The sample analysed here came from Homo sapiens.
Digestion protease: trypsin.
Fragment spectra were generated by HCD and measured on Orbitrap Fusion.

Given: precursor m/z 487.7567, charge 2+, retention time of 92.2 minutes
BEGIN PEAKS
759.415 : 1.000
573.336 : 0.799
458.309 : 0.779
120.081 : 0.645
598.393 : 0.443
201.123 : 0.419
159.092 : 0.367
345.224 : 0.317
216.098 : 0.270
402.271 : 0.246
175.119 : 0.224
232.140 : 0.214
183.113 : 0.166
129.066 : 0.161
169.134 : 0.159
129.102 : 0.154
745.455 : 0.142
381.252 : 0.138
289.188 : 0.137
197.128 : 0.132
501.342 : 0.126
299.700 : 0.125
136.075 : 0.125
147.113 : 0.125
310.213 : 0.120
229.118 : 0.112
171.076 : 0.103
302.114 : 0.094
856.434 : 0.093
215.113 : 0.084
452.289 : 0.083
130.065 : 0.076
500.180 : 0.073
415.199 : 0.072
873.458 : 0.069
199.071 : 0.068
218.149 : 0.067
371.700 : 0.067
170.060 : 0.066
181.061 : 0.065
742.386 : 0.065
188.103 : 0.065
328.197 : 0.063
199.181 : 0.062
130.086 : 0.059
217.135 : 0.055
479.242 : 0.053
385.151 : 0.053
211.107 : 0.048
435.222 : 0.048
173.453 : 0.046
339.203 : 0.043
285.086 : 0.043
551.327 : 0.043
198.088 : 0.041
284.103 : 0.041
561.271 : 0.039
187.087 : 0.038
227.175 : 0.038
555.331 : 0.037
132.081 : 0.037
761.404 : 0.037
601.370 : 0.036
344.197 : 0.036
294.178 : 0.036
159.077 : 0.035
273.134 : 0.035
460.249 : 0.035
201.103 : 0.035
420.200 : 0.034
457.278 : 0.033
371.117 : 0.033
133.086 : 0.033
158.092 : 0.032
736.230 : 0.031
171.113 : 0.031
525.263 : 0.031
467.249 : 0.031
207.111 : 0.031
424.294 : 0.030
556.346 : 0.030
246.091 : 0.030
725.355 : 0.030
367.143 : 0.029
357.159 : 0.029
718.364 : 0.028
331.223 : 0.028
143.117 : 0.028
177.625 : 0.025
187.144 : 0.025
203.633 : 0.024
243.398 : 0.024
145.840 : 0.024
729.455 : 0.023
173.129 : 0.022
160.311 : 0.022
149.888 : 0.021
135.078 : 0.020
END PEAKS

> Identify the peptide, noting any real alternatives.
TNWDLIGR, 0.99

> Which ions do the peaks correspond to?
internal IG-28 143.12, y1-17 158.09, imm(W) 159.09, internal IG 171.11, y1 175.12, a2 188.10, b2-18 198.09, b2-17 199.07, internal LI-28 199.18, internal DL-28 201.12, y2-17 215.11, b2 216.10, internal LI 227.18, internal DL 229.12, y2 232.14, internal WD 302.11, y3-17 328.20, y3 345.22, y6-17(2+) 371.70, b3-17 385.15, internal WDL 415.20, y4 458.31, precursor-17(2+) 479.24, b4-17 500.18, y5-18 555.33, y5 573.34, b6-18 725.36, y6-17 742.39, y6 759.42, y7-17 856.43, y7 873.46

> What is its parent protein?
Protein RCC2 (RCC2, Q9P258), residues 112 to 119.

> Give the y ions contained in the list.
y1, y2, y3, y4, y5, y6 and y7.